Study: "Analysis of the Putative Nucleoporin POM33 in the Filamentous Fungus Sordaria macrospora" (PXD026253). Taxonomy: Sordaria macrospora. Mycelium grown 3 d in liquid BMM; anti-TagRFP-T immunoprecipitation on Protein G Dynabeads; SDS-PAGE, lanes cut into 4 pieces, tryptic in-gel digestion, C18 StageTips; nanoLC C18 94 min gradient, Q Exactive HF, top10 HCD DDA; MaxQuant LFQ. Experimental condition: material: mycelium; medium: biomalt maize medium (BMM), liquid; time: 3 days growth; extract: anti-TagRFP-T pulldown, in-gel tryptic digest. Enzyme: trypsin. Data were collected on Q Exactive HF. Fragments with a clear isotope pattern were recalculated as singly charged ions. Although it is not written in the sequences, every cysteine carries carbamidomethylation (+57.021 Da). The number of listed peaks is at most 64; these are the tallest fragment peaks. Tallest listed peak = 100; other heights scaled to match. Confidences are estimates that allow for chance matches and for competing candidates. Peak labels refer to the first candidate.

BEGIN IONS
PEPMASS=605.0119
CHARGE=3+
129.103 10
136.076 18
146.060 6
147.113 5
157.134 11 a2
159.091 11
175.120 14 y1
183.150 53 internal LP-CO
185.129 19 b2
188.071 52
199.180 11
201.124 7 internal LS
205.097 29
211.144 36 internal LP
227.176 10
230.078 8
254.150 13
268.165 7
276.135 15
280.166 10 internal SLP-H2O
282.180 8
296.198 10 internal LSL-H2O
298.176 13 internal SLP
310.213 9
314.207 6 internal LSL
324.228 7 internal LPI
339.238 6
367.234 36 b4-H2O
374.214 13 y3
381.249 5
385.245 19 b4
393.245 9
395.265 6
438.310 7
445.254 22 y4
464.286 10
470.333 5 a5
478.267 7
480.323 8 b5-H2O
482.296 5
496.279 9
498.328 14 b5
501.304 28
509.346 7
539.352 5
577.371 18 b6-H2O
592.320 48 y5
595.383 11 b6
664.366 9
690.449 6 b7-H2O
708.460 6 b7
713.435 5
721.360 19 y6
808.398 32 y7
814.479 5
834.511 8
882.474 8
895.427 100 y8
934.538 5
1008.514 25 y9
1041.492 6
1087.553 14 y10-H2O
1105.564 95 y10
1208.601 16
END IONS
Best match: IALSLPIPLSSEFAAQR
Match probability: 99%
Mods: none
Theoretical neutral mass: 1812.0145 Da
Precursor error: -0.4 ppm
Intensity explained: 64%
Backbone bonds with an ion: 13 of 16
Source protein: Guided entry of tail-anchored proteins 1 (GET1, A0A8S8ZAA1)
Organism: Sordaria macrospora
Order taken from the database: I1-A2, L3-S4, A15-Q16